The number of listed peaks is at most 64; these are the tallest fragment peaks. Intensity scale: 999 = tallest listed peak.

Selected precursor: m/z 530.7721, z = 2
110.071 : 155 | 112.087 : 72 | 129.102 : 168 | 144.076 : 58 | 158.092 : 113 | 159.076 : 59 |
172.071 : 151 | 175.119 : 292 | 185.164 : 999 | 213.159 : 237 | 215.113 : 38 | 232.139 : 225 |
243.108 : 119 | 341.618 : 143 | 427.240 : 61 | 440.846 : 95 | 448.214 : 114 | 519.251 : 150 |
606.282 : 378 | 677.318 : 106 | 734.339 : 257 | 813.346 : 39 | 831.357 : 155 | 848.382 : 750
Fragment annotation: y1 175.12 | y2 232.14 | y4 448.21 | y5 519.25 | y6 606.28 | y7 677.32 | y8 734.34 | y9 848.38 | b2 213.16 | y1-NH3 158.09 | y2-NH3 215.11 | y9-NH3 831.36 | a2 185.16 | int(NG-CO) 144.08 | int(AS) 159.08 | int(NG) 172.07 | int(NGA) 243.11 | imm. R-NH3 112.09
Putative IDs: {"LVNGASASEGR": "99%"}
Modified residues: none | Calculated monoisotopic mass: 1059.5309 Da | Explained intensity: 87% | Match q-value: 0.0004 | Measured neutral mass: 1059.530 Da

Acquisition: Organism of origin: Rattus norvegicus. Sample conditions: method: nanoLC-MS/MS, data-dependent acquisition, label-free. The proteins underwent trypsin digestion.